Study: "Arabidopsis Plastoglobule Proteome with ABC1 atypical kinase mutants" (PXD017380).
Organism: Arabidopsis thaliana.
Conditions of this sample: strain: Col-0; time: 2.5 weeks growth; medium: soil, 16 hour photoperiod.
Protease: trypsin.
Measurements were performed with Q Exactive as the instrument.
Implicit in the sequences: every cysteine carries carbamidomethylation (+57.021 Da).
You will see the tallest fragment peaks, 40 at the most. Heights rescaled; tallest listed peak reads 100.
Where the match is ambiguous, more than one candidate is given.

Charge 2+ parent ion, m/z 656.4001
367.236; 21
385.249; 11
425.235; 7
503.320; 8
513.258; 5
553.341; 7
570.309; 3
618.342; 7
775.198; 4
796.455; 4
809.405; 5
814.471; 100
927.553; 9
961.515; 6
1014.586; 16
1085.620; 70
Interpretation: ILASIPVDLKDK, firm, 99%
Modifications: none
Elemental formula: C60H106N14O18
Intensity explained: 87%
Neutral mass: 1310.786 Da
Residues whose order the peaks leave open: P6-V7, L9-K12
Peak annotations:
367.236; 21 "b4-H2O"
385.249; 11 "b4"
425.235; 7 "?"
503.320; 8 "y4"
513.258; 5 "?"
553.341; 7 "?"
570.309; 3 "?"
618.342; 7 "y5"
775.198; 4 "?"
796.455; 4 "y7-H2O"
809.405; 5 "?"
814.471; 100 "y7"
927.553; 9 "y8"
961.515; 6 "?"
1014.586; 16 "y9"
1085.620; 70 "y10"